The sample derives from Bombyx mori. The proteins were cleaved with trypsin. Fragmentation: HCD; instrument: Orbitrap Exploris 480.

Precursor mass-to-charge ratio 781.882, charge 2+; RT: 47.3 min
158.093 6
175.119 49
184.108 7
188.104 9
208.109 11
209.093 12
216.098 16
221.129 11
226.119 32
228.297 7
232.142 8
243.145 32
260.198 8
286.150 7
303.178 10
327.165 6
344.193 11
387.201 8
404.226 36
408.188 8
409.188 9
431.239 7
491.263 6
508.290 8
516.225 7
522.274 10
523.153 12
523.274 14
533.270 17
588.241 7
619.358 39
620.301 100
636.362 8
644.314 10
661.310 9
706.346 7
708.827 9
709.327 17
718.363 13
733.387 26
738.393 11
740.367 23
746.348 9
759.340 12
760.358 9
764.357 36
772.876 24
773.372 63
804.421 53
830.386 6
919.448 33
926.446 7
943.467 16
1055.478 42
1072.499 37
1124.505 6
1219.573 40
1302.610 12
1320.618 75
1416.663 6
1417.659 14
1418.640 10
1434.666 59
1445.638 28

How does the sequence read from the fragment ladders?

The uncharged mass of the precursor at m/z 781.882 (2+) is 1561.749 Da.

y series | from C-terminus | start H2O + H+ (19.018):
y1 175.119: +156.101 = R
y2 303.178: +128.059 = Q
y3 404.226: +101.048 = T
y4 533.270: +129.044 = E
y5 620.301: +87.031 = S
y6 733.387: +113.086 = L/I
y7 804.421: +71.034 = A
y8 919.448: +115.027 = D
y9 1072.499: +153.051 = H(+15.99)
y10 1219.573: +147.074 = F
y11 1320.618: +101.045 = T
y12 1434.666: +114.048 = N
Gap from the last y ion to MH+: 128.09 = K

b series, read from the N-terminus, starting from a proton (1.007):
b2 243.145: +242.138 = a gap that may be E + L/I, or K + N (this step gives no order)
b3 344.193: +101.048 = T
b4 491.263: +147.070 = F
b5 644.314: +153.051 = H(+15.99)
b6 759.340: +115.026 = D
b7 830.386: +71.046 = A
b8 943.467: +113.081 = L/I

The matched sequence, KNTFH[+15.9949]DAISETQR, has a theoretical mass of 1561.748 Da. Caveat: nothing in these steps tells L from I.

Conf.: fairly high, 90%
Peak labels: 158.093 y1-NH3, 175.119 y1, 188.104 int. NT-CO, 216.098 int. NT, 226.119 b2-NH3, 243.145 b2, 286.150 y2-NH3, 303.178 y2, 327.165 b3-NH3, 344.193 b3, 387.201 y3-NH3, 404.226 y3, 491.263 b4, 516.225 int. NTFH[+15.9949], 533.270 y4, 620.301 y5, 644.314 b5, 708.827 y12-H2O²⁺, 709.327 y12-NH3²⁺, 733.387 y6, 759.340 b6, 772.876 precursor-H2O²⁺, 773.372 precursor-NH3²⁺, 804.421 y7, 830.386 b7, 919.448 y8, 926.446 b8-NH3, 943.467 b8, 1055.478 y9-NH3, 1072.499 y9, 1219.573 y10, 1302.610 y11-H2O, 1320.618 y11, 1416.663 y12-H2O, 1434.666 y12